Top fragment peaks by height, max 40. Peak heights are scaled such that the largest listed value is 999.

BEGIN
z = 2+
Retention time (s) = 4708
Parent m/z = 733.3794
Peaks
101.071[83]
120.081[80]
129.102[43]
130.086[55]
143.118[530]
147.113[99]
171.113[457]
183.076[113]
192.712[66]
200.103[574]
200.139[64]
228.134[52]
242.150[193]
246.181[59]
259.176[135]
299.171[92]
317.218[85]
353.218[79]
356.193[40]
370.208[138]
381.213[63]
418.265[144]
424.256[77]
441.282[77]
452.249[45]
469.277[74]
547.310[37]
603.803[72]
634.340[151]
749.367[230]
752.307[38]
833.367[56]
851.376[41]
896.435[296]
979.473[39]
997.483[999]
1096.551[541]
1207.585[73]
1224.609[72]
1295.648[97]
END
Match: GIAQVTFDSETAVK
Posterior probability: 0.99
Precursor mass error: -1.2 ppm; Cleavages seen: 12 of 13; Organism: Homo sapiens
Ions assigned: 101.071: imm Q | 120.081: imm F | 129.102: y1-H2O | 130.086: y1-NH3 | 143.118: a2 | 147.113: y1 | 171.113: b2 | 200.103: internal AQ | 200.139: internal QV-CO | 228.134: internal QV | 242.150: b3 | 246.181: y2 | 299.171: internal AQV | 317.218: y3 | 370.208: b4 | 418.265: y4 | 441.282: a5 | 452.249: b5-NH3 | 469.277: b5 | 547.310: y5 | 603.803: y11-H2O++ | 634.340: y6 | 749.367: y7 | 896.435: y8 | 979.473: y9-H2O | 997.483: y9 | 1096.551: y10 | 1207.585: y11-NH3 | 1224.609: y11 | 1295.648: y12

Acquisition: Organism(s): Homo sapiens. Recorded for this sample: extract: depleted plasma, basic reversed-phase peptide fraction; fraction: 6. For these spectra the fragmentation method was HCD.